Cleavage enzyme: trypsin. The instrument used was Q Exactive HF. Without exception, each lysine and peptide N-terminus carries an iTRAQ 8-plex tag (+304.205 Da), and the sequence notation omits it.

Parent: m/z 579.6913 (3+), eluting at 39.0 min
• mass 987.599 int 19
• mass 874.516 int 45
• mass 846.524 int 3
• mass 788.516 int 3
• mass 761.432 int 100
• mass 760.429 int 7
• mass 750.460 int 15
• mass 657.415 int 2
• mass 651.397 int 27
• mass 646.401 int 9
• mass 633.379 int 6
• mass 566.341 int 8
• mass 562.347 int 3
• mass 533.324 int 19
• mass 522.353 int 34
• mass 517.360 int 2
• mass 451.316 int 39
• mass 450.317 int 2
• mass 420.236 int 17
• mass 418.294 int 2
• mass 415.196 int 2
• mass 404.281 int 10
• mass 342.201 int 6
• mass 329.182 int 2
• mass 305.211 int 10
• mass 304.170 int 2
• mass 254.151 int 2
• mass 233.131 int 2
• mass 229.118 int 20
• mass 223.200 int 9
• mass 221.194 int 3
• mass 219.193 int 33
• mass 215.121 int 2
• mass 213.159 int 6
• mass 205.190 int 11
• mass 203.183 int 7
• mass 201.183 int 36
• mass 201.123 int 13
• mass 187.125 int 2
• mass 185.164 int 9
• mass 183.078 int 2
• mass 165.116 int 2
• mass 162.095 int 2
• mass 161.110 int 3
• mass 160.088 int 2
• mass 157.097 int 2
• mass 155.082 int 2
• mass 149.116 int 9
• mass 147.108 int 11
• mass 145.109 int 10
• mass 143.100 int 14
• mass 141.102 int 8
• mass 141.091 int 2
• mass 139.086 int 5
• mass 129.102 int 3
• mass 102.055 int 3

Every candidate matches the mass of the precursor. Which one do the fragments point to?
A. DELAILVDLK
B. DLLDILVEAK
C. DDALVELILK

Option B, DLLDILVEAK.

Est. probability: 0.99
Fragment matches: 761.432 -> b4, 874.516 -> b5, 451.316 -> y1, 522.353 -> y2, 651.397 -> y3, 229.118 -> internal LD, 533.324 -> b2, 987.599 -> b6, 420.236 -> b1, 750.460 -> y4, 201.123 -> internal LD-CO, 305.211 -> tag ion, 185.164 -> internal LV-CO, 646.401 -> b3, 342.201 -> internal LLD, 633.379 -> y3-H2O, 213.159 -> internal LV, 102.055 -> imm(E), 846.524 -> y5-NH3